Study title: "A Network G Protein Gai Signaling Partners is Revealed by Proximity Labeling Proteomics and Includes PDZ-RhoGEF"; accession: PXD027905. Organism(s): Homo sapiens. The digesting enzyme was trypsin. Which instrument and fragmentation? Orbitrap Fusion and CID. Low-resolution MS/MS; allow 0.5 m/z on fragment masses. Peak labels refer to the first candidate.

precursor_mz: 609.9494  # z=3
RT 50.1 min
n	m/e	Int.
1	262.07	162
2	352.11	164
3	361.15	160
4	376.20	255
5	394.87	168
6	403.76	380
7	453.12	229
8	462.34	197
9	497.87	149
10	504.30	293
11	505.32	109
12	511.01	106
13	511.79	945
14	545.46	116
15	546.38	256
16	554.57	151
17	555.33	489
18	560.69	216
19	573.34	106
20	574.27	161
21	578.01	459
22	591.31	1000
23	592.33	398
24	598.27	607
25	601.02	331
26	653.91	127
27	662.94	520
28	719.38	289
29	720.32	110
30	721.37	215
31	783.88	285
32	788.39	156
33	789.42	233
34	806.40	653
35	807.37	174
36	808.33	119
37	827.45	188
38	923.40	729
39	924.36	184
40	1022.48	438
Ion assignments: 262.07 is y(2), 376.20 is y(3), 504.30 is y(4), 591.31 is y(5), 719.38 is y(6), 806.40 is y(7), 403.76 is y(7)^2, 453.12 is y(8)^2, 511.01 is y(9)^2, 554.57 is y(10)^2, 721.37 is b(4), 923.40 is b(6), 462.34 is b(6)^2, 1022.48 is b(7), 511.79 is b(7)^2, 555.33 is b(8)^2, 662.94 is b(10)^2, 783.88 is b(12)^2, 827.45 is b(13)^2, 573.34 is y(5)-18, 788.39 is y(7)-18, 789.42 is y(7)-17, 394.87 is y(7)-18^2, 545.46 is y(10)-18^2, 546.38 is b(8)-18^2, 653.91 is b(10)-18^2, 574.27 is b(3)-18 or y(5)-17, 505.32 is y(4) isotope, 720.32 is y(6) isotope, 807.37 is y(7) isotope, 924.36 is b(6) isotope
Candidate: [TMT6plex]-TC[Carbamidomethyl]TESDVSQSQNSR (prob. 99%)
Mods: a TMT 6/10/11-plex tag on the N-terminus and carbamidomethylation on C2
Elemental formula: C67[13C]4H119N22[15N]O31S
Matched intensity: 78%
From protein: Protein phosphatase EYA4 (EYA4, O95677)
Protein's organism: Homo sapiens